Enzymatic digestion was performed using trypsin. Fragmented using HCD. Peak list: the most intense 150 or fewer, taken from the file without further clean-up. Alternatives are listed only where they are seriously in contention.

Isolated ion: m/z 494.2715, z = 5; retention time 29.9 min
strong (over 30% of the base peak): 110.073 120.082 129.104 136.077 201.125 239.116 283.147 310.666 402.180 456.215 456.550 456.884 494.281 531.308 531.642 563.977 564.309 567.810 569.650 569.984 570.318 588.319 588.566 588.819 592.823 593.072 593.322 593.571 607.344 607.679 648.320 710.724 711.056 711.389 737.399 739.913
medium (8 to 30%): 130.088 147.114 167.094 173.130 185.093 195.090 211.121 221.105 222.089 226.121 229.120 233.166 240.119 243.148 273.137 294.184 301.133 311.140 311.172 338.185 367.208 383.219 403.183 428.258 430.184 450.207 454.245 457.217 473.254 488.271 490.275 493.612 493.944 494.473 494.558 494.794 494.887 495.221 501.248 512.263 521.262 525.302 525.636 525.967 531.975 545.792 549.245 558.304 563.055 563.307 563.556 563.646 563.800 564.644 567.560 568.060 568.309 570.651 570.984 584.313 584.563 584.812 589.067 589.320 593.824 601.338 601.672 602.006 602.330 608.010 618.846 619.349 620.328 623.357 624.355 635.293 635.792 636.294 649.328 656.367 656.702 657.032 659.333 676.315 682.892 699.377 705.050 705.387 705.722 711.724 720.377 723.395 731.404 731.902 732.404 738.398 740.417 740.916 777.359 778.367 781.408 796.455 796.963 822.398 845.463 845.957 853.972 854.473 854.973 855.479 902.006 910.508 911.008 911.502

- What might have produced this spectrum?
  VTHYFIDLNKKENKNSNKFK
How sure: 99%
Not ruled out: nothing close

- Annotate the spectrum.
  147.114 y1, 294.184 y2, 623.357 y5, 737.399 y6, 490.275 y8(2+), 618.846 y10(2+), 682.892 y11(2+), 739.913 y12(2+), 796.455 y13(2+), 531.308 y13(3+), 853.972 y14(2+), 569.650 y14(3+), 910.508 y15(2+), 607.344 y15(3+), 656.367 y16(3+), 710.724 y17(3+), 454.245 y18(5+), 201.125 b2, 338.185 b3, 501.248 b4, 648.320 b5, 129.104 y1-H2O, 130.088 y1-NH3, 720.377 y6-NH3, 545.792 y9-H2O(2+), 731.404 y12-NH3(2+), 845.463 y14-NH3(2+), 902.006 y15-NH3(2+), 173.130 a2, 473.254 a4, 620.328 a5, 402.180 int(THY), 110.073 immonium H, 120.082 immonium F, 136.077 immonium Y, 403.183 int(THY)+i, 531.642 y13(3+)+i, 531.975 y13(3+)+2i, 569.984 y14(3+)+i, 570.318 y14(3+)+2i, 570.651 y14(3+)+3i, 607.679 y15(3+)+i, 608.010 y15(3+)+2i, 619.349 y10(2+)+i, 624.355 y5+i, 649.328 b5+i, 656.702 y16(3+)+i, 657.032 y16(3+)+2i, 711.056 y17(3+)+i, 711.389 y17(3+)+2i, 711.724 y17(3+)+3i, 731.902 y12-NH3(2+)+i, 732.404 y12-NH3(2+)+2i, 738.398 y6+i, 740.417 y12(2+)+i, 740.916 y12(2+)+2i, 796.963 y13(2+)+i, 845.957 y14-NH3(2+)+i, 854.473 y14(2+)+i, 854.973 y14(2+)+2i, 855.479 y14(2+)+3i, 911.008 y15(2+)+i, 911.502 y15(2+)+2i